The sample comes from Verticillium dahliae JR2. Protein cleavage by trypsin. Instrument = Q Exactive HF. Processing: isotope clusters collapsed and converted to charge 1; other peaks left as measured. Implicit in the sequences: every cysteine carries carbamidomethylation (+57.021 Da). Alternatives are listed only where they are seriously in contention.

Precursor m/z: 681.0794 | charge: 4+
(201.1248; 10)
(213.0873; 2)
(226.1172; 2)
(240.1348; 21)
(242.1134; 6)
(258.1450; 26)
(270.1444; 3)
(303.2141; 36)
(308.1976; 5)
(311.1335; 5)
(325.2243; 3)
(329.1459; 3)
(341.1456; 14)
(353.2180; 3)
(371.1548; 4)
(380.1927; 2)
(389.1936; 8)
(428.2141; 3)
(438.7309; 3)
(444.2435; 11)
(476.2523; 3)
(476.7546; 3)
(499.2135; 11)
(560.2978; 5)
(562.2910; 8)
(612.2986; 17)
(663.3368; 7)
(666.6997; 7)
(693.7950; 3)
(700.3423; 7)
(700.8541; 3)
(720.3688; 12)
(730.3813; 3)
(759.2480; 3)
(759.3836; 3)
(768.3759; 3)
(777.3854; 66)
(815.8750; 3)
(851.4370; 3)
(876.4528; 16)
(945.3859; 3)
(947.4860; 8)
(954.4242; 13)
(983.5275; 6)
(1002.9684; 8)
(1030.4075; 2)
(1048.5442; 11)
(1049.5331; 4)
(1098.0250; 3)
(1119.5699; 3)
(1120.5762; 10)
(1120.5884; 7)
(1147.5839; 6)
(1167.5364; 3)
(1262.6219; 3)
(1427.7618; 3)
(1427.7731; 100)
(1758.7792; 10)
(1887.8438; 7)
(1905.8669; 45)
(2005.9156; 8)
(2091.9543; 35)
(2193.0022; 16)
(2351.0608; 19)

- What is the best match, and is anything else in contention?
  AVSLGTTSVFEDDHDVTAVGGTGSDKR
Certainty: very strong
Alternatives: nothing close

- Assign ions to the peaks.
  SL internal at 201.1248; b3-H2O at 240.1348; b3 at 258.1450; y2 at 303.2141; b4-H2O at 353.2180; y8-H2O++ at 380.1927; y8++ at 389.1936; y9++ at 438.7309; y5 at 562.2910; y6 at 663.3368; y14++ at 700.3423; y7 at 720.3688; y8-H2O at 759.3836; y8 at 777.3854; y9 at 876.4528; y10 at 947.4860; y19++ at 1002.9684; y11 at 1048.5442; y12 at 1147.5839; y23-NH3++ at 1167.5364; y13 at 1262.6219; y17 at 1758.7792; y18-H2O at 1887.8438; y18 at 1905.8669; y20 at 2091.9543; y21 at 2193.0022; y23 at 2351.0608

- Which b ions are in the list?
  b3.